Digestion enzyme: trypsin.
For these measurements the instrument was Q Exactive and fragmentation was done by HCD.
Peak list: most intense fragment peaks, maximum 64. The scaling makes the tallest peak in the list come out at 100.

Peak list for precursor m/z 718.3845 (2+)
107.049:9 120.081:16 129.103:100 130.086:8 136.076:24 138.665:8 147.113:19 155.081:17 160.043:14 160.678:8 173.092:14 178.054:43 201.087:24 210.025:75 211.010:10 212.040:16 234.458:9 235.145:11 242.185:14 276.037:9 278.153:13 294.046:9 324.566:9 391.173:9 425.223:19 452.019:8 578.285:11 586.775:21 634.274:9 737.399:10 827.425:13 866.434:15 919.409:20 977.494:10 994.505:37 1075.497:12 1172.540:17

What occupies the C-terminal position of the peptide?
Lysine (K)

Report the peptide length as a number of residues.
12 residues in total.

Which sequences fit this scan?
AELKQEQALFMK (99%)

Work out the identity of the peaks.
129.103 → y1-H2O
994.505 → y8
201.087 → b2
147.113 → y1
425.223 → y3
120.081 → Imm-F
866.434 → y7
173.092 → a2
278.153 → y2
827.425 → b7
737.399 → y6
130.086 → y1-NH3

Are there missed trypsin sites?
The missed-cleavage count is 1, with no cut after K4.

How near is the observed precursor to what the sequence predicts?
m/z calculated: 718.3843. Resulting error: +0.3 ppm.

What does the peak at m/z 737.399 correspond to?
The ion at m/z 737.399 is y6, corresponding to the last 6 residues (QALFMK), charge 1+.

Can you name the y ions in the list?
y1, y2, y3, y6, y7 and y8.